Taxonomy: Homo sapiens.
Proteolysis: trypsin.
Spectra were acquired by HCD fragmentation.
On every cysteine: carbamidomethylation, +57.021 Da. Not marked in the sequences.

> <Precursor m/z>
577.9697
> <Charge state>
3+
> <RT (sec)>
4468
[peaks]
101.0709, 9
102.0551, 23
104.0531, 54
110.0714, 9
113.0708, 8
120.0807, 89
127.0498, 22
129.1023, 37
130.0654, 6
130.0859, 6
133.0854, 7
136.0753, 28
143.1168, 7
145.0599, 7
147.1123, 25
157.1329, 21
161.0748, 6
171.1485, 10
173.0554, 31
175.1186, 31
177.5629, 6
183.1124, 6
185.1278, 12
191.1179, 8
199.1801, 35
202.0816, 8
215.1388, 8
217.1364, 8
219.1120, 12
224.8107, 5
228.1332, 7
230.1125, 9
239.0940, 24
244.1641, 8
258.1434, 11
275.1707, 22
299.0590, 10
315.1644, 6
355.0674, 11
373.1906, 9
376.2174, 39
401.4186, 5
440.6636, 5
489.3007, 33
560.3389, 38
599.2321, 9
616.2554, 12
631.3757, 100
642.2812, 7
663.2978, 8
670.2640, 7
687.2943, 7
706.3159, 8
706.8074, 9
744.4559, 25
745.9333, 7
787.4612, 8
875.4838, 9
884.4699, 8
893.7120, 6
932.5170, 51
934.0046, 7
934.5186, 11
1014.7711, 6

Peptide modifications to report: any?
The answer is no.

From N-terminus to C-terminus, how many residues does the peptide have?
A total of 17 residues.

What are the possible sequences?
{"GDESNIAIGMIAALTQK": 0.99}

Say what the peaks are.
101.0709 = imm. Q, 102.0551 = imm. E, 104.0531 = imm. M, 129.1023 = y1-H2O, 130.0859 = y1-NH3, 145.0599 = a2, 147.1123 = y1, 157.1329 = internal IA-CO, 173.0554 = b2, 185.1278 = internal IA, 202.0816 = internal SN, 215.1388 = internal LT, 228.1332 = internal NI, 230.1125 = internal TQ, 258.1434 = y2-NH3, 275.1707 = y2, 315.1644 = internal SNI, 373.1906 = internal AIGM, 376.2174 = y3, 489.3007 = y4, 560.3389 = y5, 599.2321 = b6-NH3, 616.2554 = b6, 631.3757 = y6, 670.2640 = b7-NH3, 687.2943 = b7, 744.4559 = y7, 932.5170 = y9

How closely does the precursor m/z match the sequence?
The calculated m/z equals 577.9697; accordingly, the error equals 0.0 ppm.

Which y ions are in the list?
y1, y2, y3, y4, y5, y6, y7 and y9.

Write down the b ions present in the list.
b2, b6 and b7.